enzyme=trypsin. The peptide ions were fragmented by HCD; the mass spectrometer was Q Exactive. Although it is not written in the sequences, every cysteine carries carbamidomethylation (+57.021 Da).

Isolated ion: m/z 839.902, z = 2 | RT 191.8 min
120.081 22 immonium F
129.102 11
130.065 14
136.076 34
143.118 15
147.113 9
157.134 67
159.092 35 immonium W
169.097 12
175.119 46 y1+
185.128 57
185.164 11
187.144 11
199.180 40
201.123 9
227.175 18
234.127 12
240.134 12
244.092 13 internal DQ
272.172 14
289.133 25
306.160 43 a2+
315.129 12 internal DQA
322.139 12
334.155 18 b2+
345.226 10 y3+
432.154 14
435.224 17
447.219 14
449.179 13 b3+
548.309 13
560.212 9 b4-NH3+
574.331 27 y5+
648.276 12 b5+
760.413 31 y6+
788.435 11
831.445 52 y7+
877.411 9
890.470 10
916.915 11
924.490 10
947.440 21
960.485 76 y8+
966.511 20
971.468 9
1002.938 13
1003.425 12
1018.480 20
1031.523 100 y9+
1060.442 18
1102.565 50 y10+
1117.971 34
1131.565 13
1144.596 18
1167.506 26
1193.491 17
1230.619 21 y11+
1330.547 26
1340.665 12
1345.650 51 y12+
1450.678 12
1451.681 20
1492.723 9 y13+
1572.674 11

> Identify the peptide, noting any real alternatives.
  WFDQAAEAWTQAVR (almost certain)

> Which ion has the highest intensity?
You are looking at y9+ at m/z 1031.523, which corresponds to the last 9 residues (AEAWTQAVR), charge 1+.

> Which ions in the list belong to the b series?
b2, b3 and b5.

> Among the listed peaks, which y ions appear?
y1, y3, y5, y6, y7, y8, y9, y10, y11, y12 and y13.